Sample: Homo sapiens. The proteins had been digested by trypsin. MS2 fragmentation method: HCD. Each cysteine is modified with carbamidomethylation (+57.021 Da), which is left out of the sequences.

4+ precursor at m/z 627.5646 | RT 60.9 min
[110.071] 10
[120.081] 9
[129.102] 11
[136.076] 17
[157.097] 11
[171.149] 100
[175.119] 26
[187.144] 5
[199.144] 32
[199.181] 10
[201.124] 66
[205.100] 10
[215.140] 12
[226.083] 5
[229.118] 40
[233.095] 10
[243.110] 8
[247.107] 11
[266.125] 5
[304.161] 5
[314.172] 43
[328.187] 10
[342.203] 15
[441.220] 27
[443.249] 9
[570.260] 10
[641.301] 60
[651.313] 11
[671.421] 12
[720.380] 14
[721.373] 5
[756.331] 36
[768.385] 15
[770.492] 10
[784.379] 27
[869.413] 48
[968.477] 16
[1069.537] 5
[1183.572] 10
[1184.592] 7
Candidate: VVDLLTMASQHQNTVLDAEHER as its M+1 isotope, probability 0.90
PTMs: none; Molecular formula: C105H172N32O37S; Monoisotopic mass: 2505.2282 Da
Identified fragments:
110.071 → imm H
171.149 → a2
175.119 → y1
187.144 → internal LT-CO
199.144 → b2
201.124 → internal TV
205.100 → internal TM-CO
215.140 → internal LT
229.118 → internal DL
233.095 → internal TM
243.110 → internal QN
266.125 → internal QH
304.161 → y2
314.172 → b3
328.187 → internal VDL
342.203 → internal DLL
441.220 → y3
443.249 → internal DLLT
570.260 → y4
641.301 → y5
756.331 → y6
869.413 → y7
968.477 → y8
1069.537 → y9
1183.572 → y10